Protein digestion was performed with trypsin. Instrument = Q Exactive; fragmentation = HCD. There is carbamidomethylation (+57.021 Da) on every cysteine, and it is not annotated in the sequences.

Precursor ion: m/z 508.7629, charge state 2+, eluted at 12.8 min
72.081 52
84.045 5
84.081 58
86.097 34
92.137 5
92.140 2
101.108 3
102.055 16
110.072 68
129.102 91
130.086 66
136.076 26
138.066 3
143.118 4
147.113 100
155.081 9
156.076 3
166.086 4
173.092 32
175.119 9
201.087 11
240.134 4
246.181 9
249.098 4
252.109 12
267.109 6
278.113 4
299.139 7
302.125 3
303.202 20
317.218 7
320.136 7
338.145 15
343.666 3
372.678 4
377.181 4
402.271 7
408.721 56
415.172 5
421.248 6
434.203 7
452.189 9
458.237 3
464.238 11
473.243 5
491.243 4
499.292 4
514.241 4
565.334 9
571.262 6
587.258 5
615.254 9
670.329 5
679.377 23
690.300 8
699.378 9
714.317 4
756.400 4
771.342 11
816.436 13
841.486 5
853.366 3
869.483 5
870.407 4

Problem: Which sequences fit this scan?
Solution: AEHNYVGVK (very strong)

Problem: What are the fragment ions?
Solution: imm V (72.081), imm E-H2O (84.045), imm K-NH3 (84.081), imm K (101.108), imm E (102.055), imm H (110.072), y1-H2O (129.102), y1-NH3 (130.086), imm Y (136.076), y1 (147.113), a2 (173.092), b2 (201.087), y2 (246.181), int(EH-H2O) (249.098), int(HN) (252.109), int(EH) (267.109), int(NY) (278.113), y3 (303.202), b3-H2O (320.136), b3 (338.145), int(NYV) (377.181), y4 (402.271), y7++ (408.721), int(HNY) (415.172), int(NYVG) (434.203), b4 (452.189), y8-H2O++ (464.238), y8++ (473.243), int(HNYV) (514.241), y5 (565.334), a5 (587.258), b5 (615.254), y6 (679.377), b6 (714.317), b7 (771.342), y7 (816.436), b8 (870.407)
Apparently also in the isolation window: KRGELDGIK/2 at m/z 508.30, with y3 (317.218), b6 (699.378), b7 (756.400), b8 (869.483)